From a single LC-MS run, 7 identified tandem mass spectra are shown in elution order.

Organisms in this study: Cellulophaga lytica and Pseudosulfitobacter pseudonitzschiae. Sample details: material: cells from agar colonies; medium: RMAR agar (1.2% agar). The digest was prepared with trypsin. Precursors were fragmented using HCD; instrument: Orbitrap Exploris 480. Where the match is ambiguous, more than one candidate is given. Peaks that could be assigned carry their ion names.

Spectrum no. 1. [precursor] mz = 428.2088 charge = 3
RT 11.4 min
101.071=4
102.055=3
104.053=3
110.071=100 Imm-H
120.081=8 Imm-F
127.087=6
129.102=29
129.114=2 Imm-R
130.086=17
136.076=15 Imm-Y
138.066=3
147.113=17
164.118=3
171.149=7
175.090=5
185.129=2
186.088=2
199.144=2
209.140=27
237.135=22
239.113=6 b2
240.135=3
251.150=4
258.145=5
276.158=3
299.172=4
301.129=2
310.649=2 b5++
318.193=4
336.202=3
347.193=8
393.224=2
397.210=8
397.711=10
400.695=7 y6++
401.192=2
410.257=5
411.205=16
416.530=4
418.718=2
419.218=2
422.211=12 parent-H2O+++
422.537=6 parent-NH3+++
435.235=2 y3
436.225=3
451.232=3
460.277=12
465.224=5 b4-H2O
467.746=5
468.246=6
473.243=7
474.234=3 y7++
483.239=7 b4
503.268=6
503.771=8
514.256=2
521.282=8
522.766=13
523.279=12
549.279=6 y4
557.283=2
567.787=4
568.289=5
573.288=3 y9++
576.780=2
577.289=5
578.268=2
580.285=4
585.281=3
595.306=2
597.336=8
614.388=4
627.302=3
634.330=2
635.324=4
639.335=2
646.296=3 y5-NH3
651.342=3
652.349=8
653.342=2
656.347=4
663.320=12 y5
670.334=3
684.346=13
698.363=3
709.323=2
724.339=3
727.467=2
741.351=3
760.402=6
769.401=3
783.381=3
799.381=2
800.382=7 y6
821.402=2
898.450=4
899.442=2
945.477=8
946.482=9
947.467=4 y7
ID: HTPFHNNYRP
Confidence: 0.90
Molecular formula: C58H79N19O15; Error: +3.3 ppm; Bonds covered: 7 of 9; Species: Cellulophaga lytica; Observed mass: 1281.605 Da

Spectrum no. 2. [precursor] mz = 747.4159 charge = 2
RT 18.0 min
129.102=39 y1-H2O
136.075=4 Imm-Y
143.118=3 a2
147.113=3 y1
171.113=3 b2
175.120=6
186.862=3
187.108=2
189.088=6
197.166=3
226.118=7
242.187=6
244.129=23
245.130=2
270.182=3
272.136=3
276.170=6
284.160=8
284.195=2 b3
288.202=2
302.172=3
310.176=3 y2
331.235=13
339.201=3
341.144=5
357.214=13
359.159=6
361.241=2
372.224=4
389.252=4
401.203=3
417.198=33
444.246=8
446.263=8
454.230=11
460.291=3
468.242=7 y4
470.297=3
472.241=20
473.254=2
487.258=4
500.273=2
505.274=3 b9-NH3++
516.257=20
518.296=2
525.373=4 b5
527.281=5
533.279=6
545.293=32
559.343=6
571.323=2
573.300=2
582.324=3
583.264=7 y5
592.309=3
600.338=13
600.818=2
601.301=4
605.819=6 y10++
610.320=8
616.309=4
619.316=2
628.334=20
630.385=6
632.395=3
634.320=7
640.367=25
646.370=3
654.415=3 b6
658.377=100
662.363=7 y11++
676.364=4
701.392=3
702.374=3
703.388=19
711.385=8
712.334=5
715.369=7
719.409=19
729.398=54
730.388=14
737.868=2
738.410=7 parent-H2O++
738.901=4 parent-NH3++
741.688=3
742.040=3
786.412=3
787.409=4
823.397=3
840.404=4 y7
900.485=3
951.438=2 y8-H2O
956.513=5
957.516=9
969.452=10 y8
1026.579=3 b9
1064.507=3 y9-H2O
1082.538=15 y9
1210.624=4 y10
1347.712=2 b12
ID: GLLKIEKEN[Deamidated]GTYK
Confidence: 0.90
Molecular formula: C67H112N16O22; Error: +2.4 ppm; Bonds covered: 9 of 12; Species: Cellulophaga lytica; Observed mass: 1492.817 Da

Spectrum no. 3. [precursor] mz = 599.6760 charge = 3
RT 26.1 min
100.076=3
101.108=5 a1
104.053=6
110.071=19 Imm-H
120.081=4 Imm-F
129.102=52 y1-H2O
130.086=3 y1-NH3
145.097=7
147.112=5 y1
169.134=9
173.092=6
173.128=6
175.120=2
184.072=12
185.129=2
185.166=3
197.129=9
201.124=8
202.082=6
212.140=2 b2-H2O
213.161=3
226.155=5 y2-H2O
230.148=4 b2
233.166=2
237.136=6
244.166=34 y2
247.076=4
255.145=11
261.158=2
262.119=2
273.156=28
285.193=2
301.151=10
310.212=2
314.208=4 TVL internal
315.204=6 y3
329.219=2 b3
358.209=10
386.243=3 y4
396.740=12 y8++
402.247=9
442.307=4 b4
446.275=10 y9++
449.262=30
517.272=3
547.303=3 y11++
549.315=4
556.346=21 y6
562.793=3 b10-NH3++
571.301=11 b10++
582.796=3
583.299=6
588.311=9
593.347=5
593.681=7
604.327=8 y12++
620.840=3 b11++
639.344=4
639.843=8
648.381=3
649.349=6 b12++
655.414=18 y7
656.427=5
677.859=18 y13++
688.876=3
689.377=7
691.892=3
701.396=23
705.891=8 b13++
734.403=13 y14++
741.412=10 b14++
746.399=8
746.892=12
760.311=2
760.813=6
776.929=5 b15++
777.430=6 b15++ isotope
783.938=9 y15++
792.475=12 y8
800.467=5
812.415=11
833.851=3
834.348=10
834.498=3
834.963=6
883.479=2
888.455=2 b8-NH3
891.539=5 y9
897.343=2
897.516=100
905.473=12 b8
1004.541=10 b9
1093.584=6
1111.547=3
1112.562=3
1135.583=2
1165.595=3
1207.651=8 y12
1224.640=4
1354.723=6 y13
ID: KTVLFNSDVHVGLAAPK as its M+1 isotope
Confidence: 0.99
Molecular formula: C82H134N22O23; Bonds covered: 14 of 16; Species: Cellulophaga lytica; Observed mass: 1796.006 Da (M+1 peak)

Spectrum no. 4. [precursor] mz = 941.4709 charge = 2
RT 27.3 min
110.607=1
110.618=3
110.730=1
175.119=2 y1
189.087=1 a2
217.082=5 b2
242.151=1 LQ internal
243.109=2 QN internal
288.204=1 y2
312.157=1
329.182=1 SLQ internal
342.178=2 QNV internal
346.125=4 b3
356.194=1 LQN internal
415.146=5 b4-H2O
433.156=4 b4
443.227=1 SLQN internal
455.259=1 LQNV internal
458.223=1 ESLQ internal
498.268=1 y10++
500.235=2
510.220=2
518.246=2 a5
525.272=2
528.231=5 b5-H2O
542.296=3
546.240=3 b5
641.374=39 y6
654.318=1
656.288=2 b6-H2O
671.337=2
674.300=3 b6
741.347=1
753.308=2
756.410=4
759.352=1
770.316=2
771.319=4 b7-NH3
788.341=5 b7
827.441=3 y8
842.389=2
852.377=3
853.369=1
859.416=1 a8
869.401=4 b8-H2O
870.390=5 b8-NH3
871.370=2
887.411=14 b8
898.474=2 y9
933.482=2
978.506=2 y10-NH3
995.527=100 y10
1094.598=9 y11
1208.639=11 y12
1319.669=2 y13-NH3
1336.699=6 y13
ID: SEESLQNVPAADPANALR
Confidence: 0.99
Molecular formula: C78H128N24O30; Error: +2.4 ppm; Bonds covered: 12 of 17; Species: Cellulophaga lytica; Observed mass: 1880.927 Da

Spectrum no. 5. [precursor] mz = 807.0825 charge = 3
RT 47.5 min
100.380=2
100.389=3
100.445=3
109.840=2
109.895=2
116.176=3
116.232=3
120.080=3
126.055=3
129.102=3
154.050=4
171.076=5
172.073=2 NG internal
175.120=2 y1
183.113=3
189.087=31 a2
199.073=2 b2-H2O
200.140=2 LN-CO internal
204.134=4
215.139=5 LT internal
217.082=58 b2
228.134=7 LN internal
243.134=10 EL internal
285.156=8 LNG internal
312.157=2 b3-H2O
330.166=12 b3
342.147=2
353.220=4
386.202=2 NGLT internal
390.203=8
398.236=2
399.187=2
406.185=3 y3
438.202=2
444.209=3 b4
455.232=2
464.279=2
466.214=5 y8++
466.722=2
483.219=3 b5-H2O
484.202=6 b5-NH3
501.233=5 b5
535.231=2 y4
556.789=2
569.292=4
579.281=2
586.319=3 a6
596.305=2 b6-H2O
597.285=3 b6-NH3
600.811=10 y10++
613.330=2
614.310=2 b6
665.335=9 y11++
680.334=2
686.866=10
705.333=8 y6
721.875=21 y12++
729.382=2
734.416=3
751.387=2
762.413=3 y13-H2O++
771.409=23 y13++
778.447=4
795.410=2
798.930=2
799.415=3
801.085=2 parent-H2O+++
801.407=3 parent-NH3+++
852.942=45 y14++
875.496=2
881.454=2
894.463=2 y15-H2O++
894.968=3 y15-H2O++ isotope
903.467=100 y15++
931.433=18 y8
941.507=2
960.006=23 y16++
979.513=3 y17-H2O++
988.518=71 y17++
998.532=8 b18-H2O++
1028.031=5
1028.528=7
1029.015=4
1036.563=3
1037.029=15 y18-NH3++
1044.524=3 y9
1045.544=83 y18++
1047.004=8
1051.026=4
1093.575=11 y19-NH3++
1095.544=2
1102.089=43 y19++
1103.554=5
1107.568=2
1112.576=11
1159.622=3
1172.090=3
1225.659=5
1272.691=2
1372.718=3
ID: SELNGLTYVLERLPEGIEQCR
Confidence: 0.90
Species: Cellulophaga lytica; Observed mass: 2418.226 Da

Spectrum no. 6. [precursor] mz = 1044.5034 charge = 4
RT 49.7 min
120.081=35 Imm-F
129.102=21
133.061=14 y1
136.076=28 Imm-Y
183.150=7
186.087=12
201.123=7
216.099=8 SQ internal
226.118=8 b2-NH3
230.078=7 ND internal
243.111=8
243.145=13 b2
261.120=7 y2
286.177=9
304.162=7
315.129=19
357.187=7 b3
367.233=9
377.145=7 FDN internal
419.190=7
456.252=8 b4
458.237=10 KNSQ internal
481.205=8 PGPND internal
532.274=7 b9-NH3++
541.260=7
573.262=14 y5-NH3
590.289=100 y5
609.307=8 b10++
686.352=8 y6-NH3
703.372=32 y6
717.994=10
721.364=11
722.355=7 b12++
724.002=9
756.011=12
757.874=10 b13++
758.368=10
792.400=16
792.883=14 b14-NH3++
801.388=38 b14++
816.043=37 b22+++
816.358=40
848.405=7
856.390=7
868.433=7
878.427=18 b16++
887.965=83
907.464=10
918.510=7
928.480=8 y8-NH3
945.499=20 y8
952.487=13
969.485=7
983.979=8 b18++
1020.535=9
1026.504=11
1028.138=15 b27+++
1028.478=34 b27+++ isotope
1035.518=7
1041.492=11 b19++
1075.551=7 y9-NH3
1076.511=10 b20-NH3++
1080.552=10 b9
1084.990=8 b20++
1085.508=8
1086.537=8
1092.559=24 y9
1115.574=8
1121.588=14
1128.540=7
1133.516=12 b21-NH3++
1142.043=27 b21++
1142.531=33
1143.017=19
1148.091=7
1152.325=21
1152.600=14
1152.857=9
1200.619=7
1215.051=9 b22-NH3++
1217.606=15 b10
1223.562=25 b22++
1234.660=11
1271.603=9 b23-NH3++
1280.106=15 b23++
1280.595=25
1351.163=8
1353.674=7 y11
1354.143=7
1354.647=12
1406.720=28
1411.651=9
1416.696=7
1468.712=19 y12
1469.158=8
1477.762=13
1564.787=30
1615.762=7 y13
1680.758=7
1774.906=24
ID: NKNVFSVQYHPEASPGPNDSNYLFDNFFELIKNSQN as its M+1 isotope
Confidence: 0.95
Molecular formula: C188H269N49O60; Bonds covered: 23 of 35; Species: Cellulophaga lytica; Observed mass: 4173.984 Da (M+1 peak)

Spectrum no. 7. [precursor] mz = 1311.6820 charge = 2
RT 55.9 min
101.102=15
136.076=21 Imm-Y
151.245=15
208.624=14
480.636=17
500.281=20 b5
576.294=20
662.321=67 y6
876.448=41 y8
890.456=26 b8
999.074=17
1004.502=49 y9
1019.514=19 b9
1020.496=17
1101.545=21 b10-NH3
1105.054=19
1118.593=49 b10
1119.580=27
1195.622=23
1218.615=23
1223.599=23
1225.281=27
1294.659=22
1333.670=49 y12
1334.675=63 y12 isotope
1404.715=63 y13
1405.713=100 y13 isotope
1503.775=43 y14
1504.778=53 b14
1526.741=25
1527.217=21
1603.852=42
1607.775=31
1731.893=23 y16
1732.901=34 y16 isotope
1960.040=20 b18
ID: VASELYNLEVVASEIQTISNNATR as its M+1 isotope
Confidence: 0.90
Molecular formula: C112H185N31O41; Bonds covered: 10 of 23; Species: Cellulophaga lytica; Observed mass: 2621.349 Da (M+1 peak)